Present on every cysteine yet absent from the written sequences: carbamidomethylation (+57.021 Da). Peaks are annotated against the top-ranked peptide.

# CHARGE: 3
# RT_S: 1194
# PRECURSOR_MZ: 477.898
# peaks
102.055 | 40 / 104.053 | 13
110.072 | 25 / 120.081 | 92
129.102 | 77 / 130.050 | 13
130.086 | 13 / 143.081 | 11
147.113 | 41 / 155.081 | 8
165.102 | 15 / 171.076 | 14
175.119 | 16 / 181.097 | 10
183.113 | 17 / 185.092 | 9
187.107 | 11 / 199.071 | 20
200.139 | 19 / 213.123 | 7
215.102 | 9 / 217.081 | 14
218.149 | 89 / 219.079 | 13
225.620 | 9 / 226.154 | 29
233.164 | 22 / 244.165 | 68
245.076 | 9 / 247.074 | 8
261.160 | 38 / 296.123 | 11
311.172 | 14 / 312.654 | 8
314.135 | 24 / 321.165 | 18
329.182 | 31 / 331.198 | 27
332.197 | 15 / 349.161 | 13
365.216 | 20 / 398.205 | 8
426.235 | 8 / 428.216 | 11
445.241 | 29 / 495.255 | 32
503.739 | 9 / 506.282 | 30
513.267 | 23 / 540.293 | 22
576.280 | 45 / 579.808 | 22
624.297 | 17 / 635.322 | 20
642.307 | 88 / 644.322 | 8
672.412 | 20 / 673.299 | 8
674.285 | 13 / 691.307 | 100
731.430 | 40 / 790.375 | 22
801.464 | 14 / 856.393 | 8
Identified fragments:
| m/z | ion |
|---|---|
| 147.113 | y(1) |
| 244.165 | y(2) |
| 331.198 | y(3) |
| 445.241 | y(4) |
| 576.280 | y(5) |
| 691.307 | y(6) |
| 790.375 | y(7) |
| 200.139 | b(2) |
| 329.182 | b(3) |
| 426.235 | b(4) |
| 513.267 | b(5) |
| 642.307 | b(6) |
| 129.102 | y(1)-H2O |
| 130.086 | y(1)-NH3 |
| 226.154 | y(2)-H2O |
| 428.216 | y(4)-NH3 |
| 673.299 | y(6)-H2O |
| 674.285 | y(6)-NH3 |
| 183.113 | b(2)-NH3 |
| 311.172 | b(3)-H2O |
| 495.255 | b(5)-H2O |
| 624.297 | b(6)-H2O |
| 312.654 | b(6)-H2O++ |
| 185.092 | int(PS) |
| 187.107 | int(VD-CO) |
| 199.071 | int(SE-H2O) |
| 215.102 | int(VD) |
| 217.081 | int(SE) |
| 219.079 | int(DM-CO) |
| 247.074 | int(DM) |
| 296.123 | int(EPS-H2O) |
| 314.135 | int(EPS) |
| 102.055 | Imm-E |
| 104.053 | Imm-M |
Peptide: KAEPSEVDMNSPK 99%
Formula: C59H98N16O23S; Calculated mass: 1430.6711 Da; Matched intensity: 59%; Bond coverage: 11 of 12; Protein match: Nucleolar RNA helicase 2 (DDX21, Q9NR30); Protein positions: 61-73; Order not fixed by the main ion series: K1-A2

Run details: The biological source of the sample is Homo sapiens. Enzyme used for proteolysis: trypsin. MS instrument: Orbitrap Exploris 240 | fragmentation: HCD.